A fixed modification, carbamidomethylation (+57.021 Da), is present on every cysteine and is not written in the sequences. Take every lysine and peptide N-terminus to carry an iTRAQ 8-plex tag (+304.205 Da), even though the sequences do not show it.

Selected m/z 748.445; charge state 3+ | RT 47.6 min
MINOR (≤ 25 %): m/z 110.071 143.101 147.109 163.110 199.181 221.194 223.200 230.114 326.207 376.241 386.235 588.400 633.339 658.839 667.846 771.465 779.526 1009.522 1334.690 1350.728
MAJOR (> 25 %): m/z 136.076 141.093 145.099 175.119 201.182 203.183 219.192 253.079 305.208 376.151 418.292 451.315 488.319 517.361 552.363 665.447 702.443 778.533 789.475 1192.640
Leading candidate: LVANSPYDTSLIITK
Est. probability: 0.99
Formula: C88[13C]14H171N23[15N]2O30
Matched intensity: 46%
Organism: Penaeus vannamei
Precursor neutral mass: 2242.313 Da
Identified fragments: imm Y = 136.076 | internal PYD = 376.151 | b1 = 418.292 | y1 = 451.315 | b2 = 517.361 | y2 = 552.363 | b3 = 588.400 | y3 = 665.447 | b4 = 702.443 | b5-H2O = 771.465 | y4 = 778.533 | b5 = 789.475 | b10-H2O = 1334.690

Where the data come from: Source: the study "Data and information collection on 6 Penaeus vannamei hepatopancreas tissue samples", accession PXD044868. Species: Penaeus vannamei. Cleaved with trypsin. Spectra from Q Exactive HF.